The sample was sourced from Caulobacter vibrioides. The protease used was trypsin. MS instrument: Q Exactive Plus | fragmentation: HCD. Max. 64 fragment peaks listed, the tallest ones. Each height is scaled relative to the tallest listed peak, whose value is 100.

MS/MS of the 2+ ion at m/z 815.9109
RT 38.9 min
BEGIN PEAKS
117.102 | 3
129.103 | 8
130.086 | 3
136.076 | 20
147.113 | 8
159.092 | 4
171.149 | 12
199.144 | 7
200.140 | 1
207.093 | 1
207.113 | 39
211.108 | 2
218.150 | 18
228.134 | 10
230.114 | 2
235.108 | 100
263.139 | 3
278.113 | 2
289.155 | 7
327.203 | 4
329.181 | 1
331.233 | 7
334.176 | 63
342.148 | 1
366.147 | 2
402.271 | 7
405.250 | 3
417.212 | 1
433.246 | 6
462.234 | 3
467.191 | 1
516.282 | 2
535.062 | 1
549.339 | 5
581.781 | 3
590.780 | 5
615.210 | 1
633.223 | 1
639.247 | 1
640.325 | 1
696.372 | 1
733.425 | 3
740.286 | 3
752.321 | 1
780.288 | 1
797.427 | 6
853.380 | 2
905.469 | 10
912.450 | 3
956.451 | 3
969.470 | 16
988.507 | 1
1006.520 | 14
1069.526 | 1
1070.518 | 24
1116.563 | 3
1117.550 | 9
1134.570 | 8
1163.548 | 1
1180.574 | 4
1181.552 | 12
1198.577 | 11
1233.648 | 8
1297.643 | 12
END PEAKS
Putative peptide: AYVVQTGDTM(+15.99)FAIAK, probability 99%
PTMs: oxidation on M10
Monoisotopic mass: 1629.8072 Da
Error: +0.0 ppm
Intensity explained: 86%
Backbone bonds with an ion: 13 of 14
Protein: Cell division protein DipM (dipM, A0A0H3C9Q9)
Organism: Caulobacter vibrioides
Precursor neutral mass: 1629.807 Da
Order not fixed by the main ion series: A1-Y2
What each peak is:
BEGIN PEAKS
117.102 | 3 ?
129.103 | 8 y1-18
130.086 | 3 y1-17
136.076 | 20 immonium Y
147.113 | 8 y1
159.092 | 4 ?
171.149 | 12 int(VV-28)
199.144 | 7 int(VV)
200.140 | 1 y2-18
207.093 | 1 ?
207.113 | 39 a2
211.108 | 2 ?
218.150 | 18 y2
228.134 | 10 int(VQ)
230.114 | 2 int(QT)
235.108 | 100 b2
263.139 | 3 int(YV)
278.113 | 2 ?
289.155 | 7 ?
327.203 | 4 int(VVQ)
329.181 | 1 int(VQT)
331.233 | 7 y3
334.176 | 63 b3
342.148 | 1 ?
366.147 | 2 int(M(+15.99)FA)
402.271 | 7 y4
405.250 | 3 a4
417.212 | 1 ?
433.246 | 6 b4
462.234 | 3 ?
467.191 | 1 ?
516.282 | 2 ?
535.062 | 1 ?
549.339 | 5 y5
581.781 | 3 ?
590.780 | 5 ?
615.210 | 1 ?
633.223 | 1 ?
639.247 | 1 ?
640.325 | 1 y12-18^2
696.372 | 1 y6
733.425 | 3 y7-64
740.286 | 3 ?
752.321 | 1 ?
780.288 | 1 ?
797.427 | 6 y7
853.380 | 2 ?
905.469 | 10 y9-64
912.450 | 3 y8
956.451 | 3 ?
969.470 | 16 y9
988.507 | 1 ?
1006.520 | 14 y10-64
1069.526 | 1 ?
1070.518 | 24 y10
1116.563 | 3 ?
1117.550 | 9 ?
1134.570 | 8 ?
1163.548 | 1 ?
1180.574 | 4 y11-18
1181.552 | 12 y11-17
1198.577 | 11 y11
1233.648 | 8 y12-64
1297.643 | 12 y12
END PEAKS